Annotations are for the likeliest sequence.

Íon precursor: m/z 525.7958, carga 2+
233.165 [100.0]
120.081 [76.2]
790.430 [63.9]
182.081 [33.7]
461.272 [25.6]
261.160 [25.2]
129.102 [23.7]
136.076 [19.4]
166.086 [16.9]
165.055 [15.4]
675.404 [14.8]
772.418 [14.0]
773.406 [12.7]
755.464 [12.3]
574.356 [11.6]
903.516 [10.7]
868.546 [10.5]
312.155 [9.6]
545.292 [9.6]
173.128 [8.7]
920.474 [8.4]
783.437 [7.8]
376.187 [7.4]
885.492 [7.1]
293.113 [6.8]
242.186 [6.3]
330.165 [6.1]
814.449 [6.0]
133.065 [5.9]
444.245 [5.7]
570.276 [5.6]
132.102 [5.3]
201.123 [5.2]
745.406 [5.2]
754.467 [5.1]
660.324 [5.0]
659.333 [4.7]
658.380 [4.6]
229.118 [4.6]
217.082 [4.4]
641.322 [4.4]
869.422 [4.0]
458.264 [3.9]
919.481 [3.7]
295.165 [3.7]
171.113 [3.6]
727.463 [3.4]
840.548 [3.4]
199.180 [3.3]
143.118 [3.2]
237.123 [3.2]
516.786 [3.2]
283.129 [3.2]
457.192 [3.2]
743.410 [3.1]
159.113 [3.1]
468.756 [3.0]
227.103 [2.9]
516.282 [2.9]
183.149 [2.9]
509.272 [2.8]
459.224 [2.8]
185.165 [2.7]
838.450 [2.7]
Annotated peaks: y1 +L = 132.102, y4 +KSN = 461.272, y5 +I = 574.356, y6 +T = 675.404, y7 +D = 790.430, y8 +L = 903.516, b2 +FL = 261.160, b3 +D = 376.187, b8 = 919.481, y2-NH3 = 229.118, y4-NH3 = 444.245, y6-NH3 = 658.380, y7-H2O = 772.418, y7-NH3 = 773.406, b4-H2O = 459.224, a2 = 233.165, precursor-H2O++ = 516.786, DT internal = 217.082, IK internal = 242.186, LDT-H2O internal = 312.155, LDT internal = 330.165, DTIK internal = 458.264, imm F = 120.081
Suggested sequence: FLDTIKSNL - 99%
Bonds covered: 6 of 8
Neutral mass: 1049.577 Da
Residues the ladder does not order: K6-N8

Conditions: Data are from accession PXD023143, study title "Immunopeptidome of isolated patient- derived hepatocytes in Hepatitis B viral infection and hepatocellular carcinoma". The sample derives from Homo sapiens. The samples were not digested with a protease. These are HCD spectra acquired on Orbitrap Fusion Lumos.